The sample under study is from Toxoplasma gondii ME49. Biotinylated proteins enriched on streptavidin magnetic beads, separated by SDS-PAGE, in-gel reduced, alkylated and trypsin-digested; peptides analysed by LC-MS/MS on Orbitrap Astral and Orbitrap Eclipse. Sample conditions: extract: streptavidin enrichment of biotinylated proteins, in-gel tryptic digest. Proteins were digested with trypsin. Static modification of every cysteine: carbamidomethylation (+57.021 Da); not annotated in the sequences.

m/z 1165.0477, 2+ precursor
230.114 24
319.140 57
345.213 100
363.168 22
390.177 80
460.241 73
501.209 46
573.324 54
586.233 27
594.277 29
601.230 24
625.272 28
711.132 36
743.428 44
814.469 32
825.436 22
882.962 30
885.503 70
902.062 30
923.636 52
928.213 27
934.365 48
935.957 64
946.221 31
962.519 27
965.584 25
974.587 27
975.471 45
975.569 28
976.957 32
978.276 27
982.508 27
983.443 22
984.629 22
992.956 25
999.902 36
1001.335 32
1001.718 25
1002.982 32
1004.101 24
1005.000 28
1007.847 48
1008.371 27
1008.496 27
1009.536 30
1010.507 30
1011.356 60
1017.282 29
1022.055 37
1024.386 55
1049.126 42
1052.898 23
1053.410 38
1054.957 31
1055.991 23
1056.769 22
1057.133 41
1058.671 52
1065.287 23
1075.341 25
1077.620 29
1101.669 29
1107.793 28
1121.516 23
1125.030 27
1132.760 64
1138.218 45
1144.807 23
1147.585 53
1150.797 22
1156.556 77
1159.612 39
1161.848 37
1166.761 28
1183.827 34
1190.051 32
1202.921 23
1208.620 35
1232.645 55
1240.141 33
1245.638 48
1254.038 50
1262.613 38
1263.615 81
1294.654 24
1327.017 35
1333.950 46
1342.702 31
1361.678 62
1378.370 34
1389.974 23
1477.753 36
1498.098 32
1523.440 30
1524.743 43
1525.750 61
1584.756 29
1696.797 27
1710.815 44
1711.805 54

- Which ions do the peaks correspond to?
  345.213 y3
390.177 b4
460.241 y4
885.503 y9
1361.678 y13
1525.750 y14 13C
319.140 b3
573.324 y5
1711.805 y16 13C
1147.585 y11
501.209 b5-NH3
743.428 y7
1710.815 y16
1524.743 y14
1262.613 y12
814.469 y8

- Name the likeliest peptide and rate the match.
    GFNAQTGEYVDMMAAGIIDPTK [very high]